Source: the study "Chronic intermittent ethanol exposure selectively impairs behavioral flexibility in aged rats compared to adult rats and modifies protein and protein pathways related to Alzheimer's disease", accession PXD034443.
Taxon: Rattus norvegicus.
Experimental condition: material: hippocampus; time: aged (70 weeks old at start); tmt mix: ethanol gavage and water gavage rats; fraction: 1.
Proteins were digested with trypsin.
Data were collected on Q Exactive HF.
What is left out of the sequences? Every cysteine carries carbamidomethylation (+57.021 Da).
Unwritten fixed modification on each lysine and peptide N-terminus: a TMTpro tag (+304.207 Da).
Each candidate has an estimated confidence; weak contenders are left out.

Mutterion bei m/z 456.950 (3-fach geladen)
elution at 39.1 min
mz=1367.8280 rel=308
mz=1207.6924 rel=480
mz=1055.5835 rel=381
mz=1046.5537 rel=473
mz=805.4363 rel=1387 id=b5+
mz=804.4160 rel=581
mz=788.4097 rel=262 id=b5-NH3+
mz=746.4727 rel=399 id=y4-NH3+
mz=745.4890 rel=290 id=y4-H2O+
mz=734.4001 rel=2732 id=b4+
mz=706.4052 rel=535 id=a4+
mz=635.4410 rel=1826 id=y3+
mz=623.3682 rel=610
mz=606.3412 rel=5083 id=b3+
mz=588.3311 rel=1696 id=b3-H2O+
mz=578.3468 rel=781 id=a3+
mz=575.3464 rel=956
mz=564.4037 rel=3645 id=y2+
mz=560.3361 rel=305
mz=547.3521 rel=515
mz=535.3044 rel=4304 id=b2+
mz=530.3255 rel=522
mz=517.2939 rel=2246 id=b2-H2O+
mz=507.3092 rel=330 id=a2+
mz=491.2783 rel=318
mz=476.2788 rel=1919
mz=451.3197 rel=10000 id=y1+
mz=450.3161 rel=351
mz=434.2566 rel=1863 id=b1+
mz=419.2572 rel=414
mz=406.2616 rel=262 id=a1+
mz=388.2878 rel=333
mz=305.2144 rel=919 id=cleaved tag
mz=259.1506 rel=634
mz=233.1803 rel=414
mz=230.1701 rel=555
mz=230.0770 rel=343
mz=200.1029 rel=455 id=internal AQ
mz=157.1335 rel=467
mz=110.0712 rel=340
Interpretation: ETAQALK (80%) or ETAQAIK (20%)
The sequence fits with Ile and with Leu.
Measured neutral mass: 1367.828 Da